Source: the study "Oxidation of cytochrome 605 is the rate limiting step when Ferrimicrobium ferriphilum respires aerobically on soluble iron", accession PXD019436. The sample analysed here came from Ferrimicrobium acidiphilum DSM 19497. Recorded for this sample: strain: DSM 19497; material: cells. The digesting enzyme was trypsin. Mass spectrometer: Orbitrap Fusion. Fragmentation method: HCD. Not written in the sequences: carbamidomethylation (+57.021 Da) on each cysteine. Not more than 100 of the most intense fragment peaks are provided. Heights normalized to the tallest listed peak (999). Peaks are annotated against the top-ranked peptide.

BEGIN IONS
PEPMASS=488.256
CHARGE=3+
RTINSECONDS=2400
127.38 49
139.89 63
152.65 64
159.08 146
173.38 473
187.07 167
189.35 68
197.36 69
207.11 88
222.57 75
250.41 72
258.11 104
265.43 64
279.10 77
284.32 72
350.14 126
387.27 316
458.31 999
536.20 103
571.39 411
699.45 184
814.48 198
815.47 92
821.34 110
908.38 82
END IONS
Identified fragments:
159.08  a2
187.07  b2
258.11  b3
279.10  int. YD
350.14  int. AYD
387.27  y3
458.31  y4
536.20  b5
571.39  y5
699.45  y7
814.48  y8
821.34  b8
Rank 1: DAAYDIDGAIAVLR (confidence 99%)
Modifications: none; Theoretical neutral mass: 1461.7464 Da; Explained intensity: 69%; Cleavages seen: 9 of 13; Taxon: Ferrimicrobium acidiphilum; Measured neutral mass: 1461.746 Da